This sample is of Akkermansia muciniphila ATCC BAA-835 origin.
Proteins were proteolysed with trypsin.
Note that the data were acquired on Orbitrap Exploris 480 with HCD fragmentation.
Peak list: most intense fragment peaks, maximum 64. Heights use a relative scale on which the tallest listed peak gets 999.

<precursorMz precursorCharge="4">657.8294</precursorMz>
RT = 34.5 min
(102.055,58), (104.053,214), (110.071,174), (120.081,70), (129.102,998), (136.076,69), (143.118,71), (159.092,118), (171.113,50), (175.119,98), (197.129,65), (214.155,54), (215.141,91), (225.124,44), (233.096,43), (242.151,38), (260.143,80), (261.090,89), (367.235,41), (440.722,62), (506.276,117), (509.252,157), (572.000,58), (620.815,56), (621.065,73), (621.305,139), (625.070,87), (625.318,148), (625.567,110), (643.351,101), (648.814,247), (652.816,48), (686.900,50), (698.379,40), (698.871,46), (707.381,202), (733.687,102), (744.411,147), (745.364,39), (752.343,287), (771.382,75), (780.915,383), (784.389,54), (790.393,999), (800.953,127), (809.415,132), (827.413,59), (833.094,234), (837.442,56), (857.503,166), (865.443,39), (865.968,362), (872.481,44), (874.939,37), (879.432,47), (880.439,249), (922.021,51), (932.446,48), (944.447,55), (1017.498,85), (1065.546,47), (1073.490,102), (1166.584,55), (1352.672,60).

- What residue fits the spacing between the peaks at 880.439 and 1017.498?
  The gap comes to 137.059. The residue that fits is histidine (H), residue mass 137.059.

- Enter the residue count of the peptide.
  21 amino acid residues.

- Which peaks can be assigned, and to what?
  102.06 (immonium E); 104.05 (immonium M); 110.07 (immonium H); 120.08 (immonium F); 136.08 (immonium Y); 143.12 (int GI-CO); 159.09 (immonium W); 171.11 (int GI); 175.12 (y1); 260.14 (b2); 440.72 (y7 2+); 506.28 (y4); 509.25 (y8 2+); 621.31 (y5); 625.07 (y20 4+); 625.32 (y20 4+ isotope); 625.57 (y20 4+ 2nd isotope); 652.82 (y10 2+); 733.69 (y17 3+); 752.34 (y6); 771.38 (y18 3+); 790.39 (y19 3+); 833.09 (y20 3+); 874.94 (b14 2+); 880.44 (y7); 1017.50 (y8)

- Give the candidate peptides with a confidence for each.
  MKGIYGREIFETWHKMDSMIR
Conf.: almost certain, 99%